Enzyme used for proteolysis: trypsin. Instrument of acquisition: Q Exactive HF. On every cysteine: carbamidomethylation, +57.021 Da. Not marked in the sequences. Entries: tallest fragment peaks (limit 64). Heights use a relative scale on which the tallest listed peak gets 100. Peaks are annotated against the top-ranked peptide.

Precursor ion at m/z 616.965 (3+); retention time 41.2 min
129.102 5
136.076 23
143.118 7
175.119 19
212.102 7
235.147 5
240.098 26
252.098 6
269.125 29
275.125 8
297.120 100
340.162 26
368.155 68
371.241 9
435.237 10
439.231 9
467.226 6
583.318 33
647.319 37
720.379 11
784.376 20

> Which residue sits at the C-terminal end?
Arginine, symbol R.

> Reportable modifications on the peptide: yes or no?
Yes. Mods: cyclisation to pyroglutamate on the N-terminus and oxidation on M16.

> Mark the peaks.
297.12 b4
368.16 b5
647.32 y5
583.32 y5-CH4SO
269.13 a4
340.16 a5
240.10 b3
136.08 imm(Y)
784.38 y6
175.12 y1
720.38 y6-CH4SO
435.24 y3
371.24 y3-CH4SO
439.23 a6
275.13 int HH
212.10 a3
467.23 b6

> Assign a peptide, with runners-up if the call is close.
[-17.0265]-QGAGAVYLNAHHPDIM[+15.9949]R (99%)

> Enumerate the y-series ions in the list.
y1, y3, y5 and y6.